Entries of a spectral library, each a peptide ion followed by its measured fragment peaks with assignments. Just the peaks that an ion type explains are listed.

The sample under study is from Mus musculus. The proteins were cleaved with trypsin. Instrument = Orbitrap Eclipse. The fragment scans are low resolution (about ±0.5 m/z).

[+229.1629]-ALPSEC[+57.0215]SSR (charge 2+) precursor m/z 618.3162
245.2 [124] <y2-NH3>
262.2 [89] <y2>
273.2 [379] <a1>
301.3 [1000] <b1>
331.2 [57] <y3-H2O>
332.1 [78] <y3-NH3>
349.2 [62] <y3>
386.4 [336] <a2>
414.3 [734] <b2>
509.3 [222] <y4>
580.5 [75] <b4-H2O>
598.4 [172] <b4>
609.4 [188] <precursor-H2O^2>
638.3 [41] <y5>
709.4 [42] <b5-H2O>
725.4 [94] <y6>
727.5 [480] <b5>
804.3 [120] <y7-H2O>
805.4 [189] <y7-NH3>
822.3 [949] <y7>
887.4 [132] <b6>
917.5 [35] <y8-H2O>
935.4 [365] <y8>
946.4 [46] <a7>
974.5 [56] <b7>
1061.5 [160] <b8>
Match confidence: high, 99%

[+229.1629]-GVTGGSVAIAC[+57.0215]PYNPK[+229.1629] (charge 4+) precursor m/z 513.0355
237.2 [192] <y2^2>
376.2 [288] <y1>
430.0 [123] <b8^2>
473.3 [1000] <y2>
474.4 [149] <y2 13C>
487.3 [105] <b3>
544.4 [73] <b4>
569.4 [35] <y3-H2O>
587.3 [182] <y3>
601.4 [164] <b5>
602.4 [46] <b5 13C>
660.4 [141] <a6>
688.5 [620] <b6>
750.4 [37] <y4>
751.4 [19] <y4 13C>
787.4 [138] <b7>
788.5 [49] <b7 13C>
830.4 [22] <y5-NH3>
847.5 [145] <y5>
848.5 [65] <y5 13C>
858.5 [193] <b8>
859.4 [61] <b8 13C>
971.6 [20] <b9>
1042.6 [41] <b10>
Match confidence: high, 99%

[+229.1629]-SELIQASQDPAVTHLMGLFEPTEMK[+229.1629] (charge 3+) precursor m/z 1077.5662
317.3 [150] <b1>
369.2 [119] <y4^2>
376.3 [427] <y1>
377.3 [125] <y1 13C>
418.2 [214] <a2>
446.3 [754] <b2>
447.2 [266] <b2 13C>
507.4 [413] <y2>
508.4 [112] <y2 13C>
531.3 [264] <a3>
559.4 [1000] <b3>
560.4 [312] <b3 13C>
636.4 [166] <y3>
644.4 [135] <a4>
650.1 [92] <b10^2>
672.4 [774] <b4>
673.4 [342] <b4 13C>
737.5 [91] <y4>
800.4 [662] <b5>
834.5 [907] <y5>
835.5 [604] <y5 13C>
871.5 [482] <b6>
958.5 [210] <b7>
959.5 [143] <b7 13C>
963.4 [152] <y6>
1068.6 [89] <b8-H2O>
1086.6 [132] <b8>
1110.6 [151] <y7>
1184.6 [119] <b9-NH3>
1201.6 [766] <b9>
1202.6 [663] <b9 13C>
1281.6 [168] <b10-NH3>
1282.7 [108] <b10-NH3 13C>
1369.7 [118] <b11>
Match confidence: high, 99%

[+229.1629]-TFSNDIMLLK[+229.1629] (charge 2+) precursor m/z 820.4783
303.3 [199] <a1>
331.2 [437] <b1>
359.3 [121] <y1-NH3>
376.3 [579] <y1>
377.3 [100] <y1 13C>
450.2 [103] <a2>
478.3 [125] <b2>
489.4 [265] <y2>
529.3 [86] <y7-H2O^2>
565.4 [190] <b3>
602.4 [262] <y3>
733.5 [246] <y4>
794.3 [1000] <b5>
811.7 [190] <precursor-H2O^2>
846.5 [199] <y5>
907.5 [347] <b6>
961.5 [96] <y6>
1010.5 [117] <a7>
1038.5 [395] <b7>
1151.6 [261] <b8>
1162.8 [171] <y8>
1264.7 [128] <b9>
Match confidence: high, 99%

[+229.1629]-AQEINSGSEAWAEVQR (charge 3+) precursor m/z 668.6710
286.2 [93] <y2-NH3>
301.2 [148] <b1>
303.0 [98] <y2>
402.3 [167] <y3>
429.2 [224] <b2>
430.2 [86] <b2 13C>
530.3 [116] <a3>
531.3 [264] <y4>
532.4 [92] <y4 13C>
541.3 [56] <b3-NH3>
558.4 [1000] <b3>
602.3 [638] <y5>
603.5 [130] <y5 13C>
643.4 [99] <a4>
671.4 [444] <b4>
672.3 [85] <b4 13C>
701.9 [40] <b11^2>
737.6 [42] <b12^2>
770.5 [40] <y6-H2O>
785.4 [334] <b5>
786.4 [98] <b5 13C>
788.4 [593] <y6>
789.4 [190] <y6 13C>
859.4 [343] <y7>
860.4 [80] <y7 13C>
872.6 [78] <b6>
929.4 [128] <b7>
930.3 [51] <b7 13C>
988.5 [147] <y8>
998.4 [76] <b8-H2O>
999.3 [58] <b8-H2O 13C>
1016.5 [60] <b8>
1075.5 [117] <y9>
1076.6 [59] <y9 13C>
1128.6 [46] <b9-NH3>
1132.5 [94] <y10>
1145.6 [59] <b9>
1216.6 [110] <b10>
1219.7 [56] <y11>
Match confidence: high, 99%

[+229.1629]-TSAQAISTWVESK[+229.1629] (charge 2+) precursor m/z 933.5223
303.3 [196] <a1>
331.3 [335] <b1>
376.2 [271] <y1>
390.3 [122] <a2>
400.3 [121] <b2-H2O>
418.3 [355] <b2>
461.3 [247] <a3>
463.3 [507] <y2>
471.2 [77] <b3-H2O>
489.3 [380] <b3>
589.3 [228] <a4>
592.4 [352] <y3>
599.3 [47] <b4-H2O>
616.4 [43] <y9-H2O^2>
617.5 [1000] <b4>
660.4 [208] <a5>
670.5 [39] <b5-H2O>
688.4 [932] <b5>
691.4 [307] <y4>
773.5 [101] <a6>
801.4 [359] <b6>
802.3 [58] <b6 13C>
870.5 [107] <b7-H2O>
877.5 [204] <y5>
888.5 [276] <b7>
924.6 [95] <precursor-H2O^2>
971.6 [271] <b8-H2O>
978.6 [158] <y6>
989.6 [183] <b8>
1065.6 [312] <y7>
1066.5 [47] <y7 13C>
1147.6 [55] <a9>
1157.7 [57] <b9-H2O>
1175.5 [56] <b9>
1178.7 [116] <y8>
1249.7 [100] <y9>
1250.5 [44] <y9 13C>
1274.7 [55] <b10>
1377.7 [53] <y10>
Match confidence: high, 99%